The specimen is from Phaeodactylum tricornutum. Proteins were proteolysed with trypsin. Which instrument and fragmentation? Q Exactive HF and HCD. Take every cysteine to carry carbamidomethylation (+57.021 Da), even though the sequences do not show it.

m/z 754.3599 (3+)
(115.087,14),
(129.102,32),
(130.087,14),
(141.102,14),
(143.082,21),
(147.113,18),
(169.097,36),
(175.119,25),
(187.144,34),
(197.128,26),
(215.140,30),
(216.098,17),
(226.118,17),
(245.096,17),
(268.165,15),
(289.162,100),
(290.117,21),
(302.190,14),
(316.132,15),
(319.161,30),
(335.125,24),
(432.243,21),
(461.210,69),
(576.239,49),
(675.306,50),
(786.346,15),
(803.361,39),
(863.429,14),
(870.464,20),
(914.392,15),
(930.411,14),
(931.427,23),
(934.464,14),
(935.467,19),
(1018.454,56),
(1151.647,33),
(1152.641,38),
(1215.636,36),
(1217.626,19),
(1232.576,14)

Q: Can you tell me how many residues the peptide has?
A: Length: 21 residues.

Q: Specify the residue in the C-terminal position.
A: Arginine, symbol R.

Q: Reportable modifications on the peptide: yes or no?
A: None.

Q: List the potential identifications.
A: LTASADNQEVTISQQVDGDNR
Confidence in the match: near certain
Alternative assignments: none

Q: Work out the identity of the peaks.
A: y1 = 175.119, a2 = 187.144, b2-H2O = 197.128, b2 = 215.140, internal SQ = 216.098, b3-H2O = 268.165, y2 = 289.162, y4 = 461.210, y5 = 576.239, y6 = 675.306, y7-NH3 = 786.346, y7 = 803.361, y8-NH3 = 914.392, b9 = 930.411, y8 = 931.427, y9 = 1018.454, y11 = 1232.576
Looks chimeric with: AAM[+15.9949]PALANAM[+15.9949]VIGDK, charge 2, m/z 752.88; its peaks: b2 = 143.082, y1 = 147.113, b3 = 290.117, y3 = 319.161, y4 = 432.243, y8 = 863.429, y9 = 934.464, y12 = 1215.636